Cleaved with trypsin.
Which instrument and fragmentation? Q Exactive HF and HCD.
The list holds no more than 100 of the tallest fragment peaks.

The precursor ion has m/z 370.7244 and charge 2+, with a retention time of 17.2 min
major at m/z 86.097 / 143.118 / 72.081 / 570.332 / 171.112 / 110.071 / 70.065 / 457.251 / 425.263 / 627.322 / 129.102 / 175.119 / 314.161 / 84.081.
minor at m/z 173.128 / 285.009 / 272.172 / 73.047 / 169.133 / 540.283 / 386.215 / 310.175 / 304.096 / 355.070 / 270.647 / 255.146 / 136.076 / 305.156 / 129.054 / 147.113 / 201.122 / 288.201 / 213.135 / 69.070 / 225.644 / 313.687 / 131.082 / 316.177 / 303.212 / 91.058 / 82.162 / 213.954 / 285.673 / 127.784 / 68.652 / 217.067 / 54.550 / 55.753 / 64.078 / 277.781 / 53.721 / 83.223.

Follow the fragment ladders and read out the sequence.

The 2+ precursor at m/z 370.7244 corresponds to a neutral mass of 739.434 Da.

y ladder as read from the C-terminus, with water plus a proton (19.018) as the base:
y1 175.119: +156.101 = R
y2 272.172: +97.053 = P
y3 386.215: +114.043 = N
y4 457.251: +71.036 = A
y5 570.332: +113.081 = L/I
From the final y ion to the full peptide (MH+): 170.11 = a mass that would fit A + V, or G + L/I

From these steps alone: (170.11 Da)LANPR. I and L are not distinguished.

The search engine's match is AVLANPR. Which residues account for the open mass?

170.11 = AV (calculated 170.106)
Calculated mass 739.434 Da; observed 739.434 Da.

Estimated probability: 99%
Ion assignments: 86.097 (L/I immonium), 143.118 (a2), 72.081 (V immonium), 570.332 (y5), 171.112 (b2), 70.065 (P immonium), 457.251 (y4), 175.119 (y1), 272.172 (y2), 386.215 (y3), 255.146 (y2-17), 285.673 (y5(2+))